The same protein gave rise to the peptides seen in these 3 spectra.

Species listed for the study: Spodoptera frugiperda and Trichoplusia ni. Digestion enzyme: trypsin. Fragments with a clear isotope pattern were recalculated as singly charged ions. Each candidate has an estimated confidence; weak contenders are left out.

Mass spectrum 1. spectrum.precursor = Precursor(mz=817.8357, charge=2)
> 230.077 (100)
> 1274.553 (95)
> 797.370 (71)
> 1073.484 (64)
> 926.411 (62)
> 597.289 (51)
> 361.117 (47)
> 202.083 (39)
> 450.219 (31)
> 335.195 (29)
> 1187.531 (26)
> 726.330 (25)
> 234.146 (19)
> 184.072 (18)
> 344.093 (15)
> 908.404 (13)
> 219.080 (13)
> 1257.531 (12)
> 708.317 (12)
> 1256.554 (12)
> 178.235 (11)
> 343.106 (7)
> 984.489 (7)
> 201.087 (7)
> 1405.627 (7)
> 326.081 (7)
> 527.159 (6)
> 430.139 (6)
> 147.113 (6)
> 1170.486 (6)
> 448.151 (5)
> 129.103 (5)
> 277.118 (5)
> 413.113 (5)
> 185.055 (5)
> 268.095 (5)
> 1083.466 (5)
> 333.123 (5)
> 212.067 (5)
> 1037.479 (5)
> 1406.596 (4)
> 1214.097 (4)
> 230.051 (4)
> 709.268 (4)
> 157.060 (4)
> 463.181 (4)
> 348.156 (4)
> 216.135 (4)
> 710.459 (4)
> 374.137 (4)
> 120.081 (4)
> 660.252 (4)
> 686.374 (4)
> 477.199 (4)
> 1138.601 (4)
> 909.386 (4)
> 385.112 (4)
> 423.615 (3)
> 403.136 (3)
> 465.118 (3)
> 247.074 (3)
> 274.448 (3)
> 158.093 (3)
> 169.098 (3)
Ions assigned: Imm-F 120.081 | y1-H2O 129.103 | y1 147.113 | internal-EA 201.087 | a2 202.083 | b2-H2O 212.067 | y2-H2O 216.135 | internal-MS 219.080 | b2 230.077 | y2 234.146 | internal-DM 247.074 | internal-FE 277.118 | a3 333.123 | y3 335.195 | b3-H2O 343.106 | b3-NH3 344.093 | internal-FEA 348.156 | b3 361.117 | b4-H2O 430.139 | b4 448.151 | y4 450.219 | internal-AEFD 463.181 | internal-FEAE 477.199 | y5 597.289 | y6-H2O 708.317 | b6 709.268 | y6 726.330 | y7 797.370 | y8-H2O 908.404 | y8-NH3 909.386 | y8 926.411 | y9 1073.484 | y10-NH3 1170.486 | y10 1187.531 | y11-H2O 1256.554 | y11-NH3 1257.531 | y11 1274.553
Sequences that fit:
1. NDMSNFEAEFDTSK (confident)

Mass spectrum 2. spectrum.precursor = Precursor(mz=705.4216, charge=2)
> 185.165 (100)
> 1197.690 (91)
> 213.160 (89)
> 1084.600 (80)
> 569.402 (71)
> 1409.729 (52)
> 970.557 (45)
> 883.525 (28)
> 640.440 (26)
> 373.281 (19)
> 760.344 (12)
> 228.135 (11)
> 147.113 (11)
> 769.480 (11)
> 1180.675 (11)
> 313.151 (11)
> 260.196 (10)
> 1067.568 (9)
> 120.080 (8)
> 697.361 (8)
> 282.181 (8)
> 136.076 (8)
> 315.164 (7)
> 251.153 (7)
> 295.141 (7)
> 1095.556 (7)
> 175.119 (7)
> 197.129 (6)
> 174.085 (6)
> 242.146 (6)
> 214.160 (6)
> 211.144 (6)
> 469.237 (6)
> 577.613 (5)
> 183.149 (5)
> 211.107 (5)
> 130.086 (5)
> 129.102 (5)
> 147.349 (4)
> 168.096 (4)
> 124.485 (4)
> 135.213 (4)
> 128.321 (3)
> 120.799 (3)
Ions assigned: y1-H2O 129.102 | y1-NH3 130.086 | y1 147.113 | a2 185.165 | internal-PV 197.129 | b2 213.160 | internal-LN 228.135 | y2 260.196 | internal-LNS 315.164 | y3 373.281 | y5 569.402 | y6 640.440 | y7 769.480 | y8 883.525 | y9 970.557 | y10-NH3 1067.568 | y10 1084.600 | y11 1197.690
Sequences that fit:
1. IVLNSNEAPVLLK (confident)

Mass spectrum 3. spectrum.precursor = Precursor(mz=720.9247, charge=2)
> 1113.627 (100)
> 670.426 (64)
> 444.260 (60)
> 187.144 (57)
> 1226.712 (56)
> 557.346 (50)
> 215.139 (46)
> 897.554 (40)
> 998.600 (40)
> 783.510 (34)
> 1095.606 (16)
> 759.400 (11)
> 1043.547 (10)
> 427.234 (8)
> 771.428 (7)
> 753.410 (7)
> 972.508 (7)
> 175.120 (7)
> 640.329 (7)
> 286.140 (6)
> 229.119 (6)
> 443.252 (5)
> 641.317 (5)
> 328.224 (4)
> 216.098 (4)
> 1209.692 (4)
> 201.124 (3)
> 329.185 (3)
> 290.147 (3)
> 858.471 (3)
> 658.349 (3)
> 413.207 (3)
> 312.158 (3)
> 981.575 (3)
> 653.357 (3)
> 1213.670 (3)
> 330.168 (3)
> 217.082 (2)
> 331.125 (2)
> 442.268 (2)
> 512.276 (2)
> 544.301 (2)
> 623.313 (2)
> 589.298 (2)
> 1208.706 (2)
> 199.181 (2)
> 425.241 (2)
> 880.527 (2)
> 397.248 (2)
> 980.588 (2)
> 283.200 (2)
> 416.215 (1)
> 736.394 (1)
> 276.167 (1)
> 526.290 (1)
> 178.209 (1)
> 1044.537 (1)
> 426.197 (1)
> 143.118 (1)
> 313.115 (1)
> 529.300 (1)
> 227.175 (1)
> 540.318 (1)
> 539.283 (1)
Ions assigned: y1 175.120 | a2 187.144 | internal-LI-CO 199.181 | internal-ID-CO 201.124 | b2 215.139 | internal-TN 216.098 | internal-DT 217.082 | internal-LI 227.175 | internal-ID 229.119 | y2 276.167 | internal-IDT-H2O 312.158 | internal-DTN-H2O 313.115 | b3 328.224 | internal-TNL 329.185 | internal-IDT 330.168 | internal-DTN 331.125 | b4-H2O 425.241 | y4-NH3 427.234 | internal-TNLI 442.268 | b4 443.252 | y4 444.260 | b5-H2O 526.290 | y5-NH3 540.318 | b5 544.301 | y5 557.346 | b6-H2O 640.329 | b6-NH3 641.317 | b6 658.349 | y6 670.426 | b7-H2O 753.410 | b7 771.428 | y7 783.510 | y8-NH3 880.527 | y8 897.554 | y9-H2O 980.588 | y9-NH3 981.575 | y9 998.600 | y10-H2O 1095.606 | y10 1113.627 | y11-H2O 1208.706 | y11-NH3 1209.692 | y11 1226.712
Sequences that fit:
1. TLIDTNLILPATR (confident)

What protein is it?
Death-inducer obliterator 1 (LOC113501928, A0A7E5WEA6, Trichoplusia ni).